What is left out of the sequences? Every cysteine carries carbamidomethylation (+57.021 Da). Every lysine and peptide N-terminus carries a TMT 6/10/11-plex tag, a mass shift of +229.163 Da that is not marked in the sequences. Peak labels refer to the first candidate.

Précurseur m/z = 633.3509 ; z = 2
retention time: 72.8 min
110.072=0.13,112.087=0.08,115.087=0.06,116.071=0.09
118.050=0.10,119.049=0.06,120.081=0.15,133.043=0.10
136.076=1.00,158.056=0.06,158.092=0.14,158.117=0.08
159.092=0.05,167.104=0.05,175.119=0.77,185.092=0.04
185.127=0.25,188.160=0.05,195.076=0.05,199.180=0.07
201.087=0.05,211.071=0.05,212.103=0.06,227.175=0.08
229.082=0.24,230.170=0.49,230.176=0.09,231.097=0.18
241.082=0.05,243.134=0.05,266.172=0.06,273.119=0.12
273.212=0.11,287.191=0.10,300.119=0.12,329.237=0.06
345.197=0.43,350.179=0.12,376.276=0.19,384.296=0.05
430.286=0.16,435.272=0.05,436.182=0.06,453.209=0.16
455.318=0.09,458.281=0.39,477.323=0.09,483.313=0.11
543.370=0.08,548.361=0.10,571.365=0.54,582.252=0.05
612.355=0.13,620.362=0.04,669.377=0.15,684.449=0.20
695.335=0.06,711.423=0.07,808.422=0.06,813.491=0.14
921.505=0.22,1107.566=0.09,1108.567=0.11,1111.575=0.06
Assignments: y1 +R at 175.119; y3 +YD at 453.209; y4 +Q[+0.9840] at 582.252; y5 +I at 695.335; y6 +L at 808.422; y7 +I at 921.505; b1 +D at 345.197; b2 +I at 458.281; b3 +L at 571.365; b4 +I at 684.449; b5 +Q[+0.9840] at 813.491; y1-NH3 at 158.092; y2-NH3 at 273.119; y3-NH3 at 436.182; a2 at 430.286; a3 at 543.370; internal-IL-CO at 199.180; internal-IL at 227.175; internal-IQ[+0.9840] at 243.134; immonium R-NH3 at 112.087; immonium Y at 136.076; tag ion at 230.170
Candidate sequences: {"DILIQ[+0.9840]YDR": "firm, 99%"}
Modified residues: deamidation on Q5 | Formula: C54[13C]4H93N12[15N]O18 | Monoisotopic mass: 1264.6866 Da | Precursor error: +0.5 ppm | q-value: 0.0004 | Protein match: Small ribosomal subunit protein uS9 (RPS16, P62249) | Location: 110-117 | Neutral mass: 1264.687 Da

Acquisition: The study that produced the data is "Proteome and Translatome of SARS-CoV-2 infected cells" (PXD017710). The specimen is from Homo sapiens. Conditions of this sample: run type: fraction series; material: cells; fraction: 2. Proteins were proteolysed with trypsin. Peptides were fragmented with HCD and the spectra were recorded on Q Exactive HF.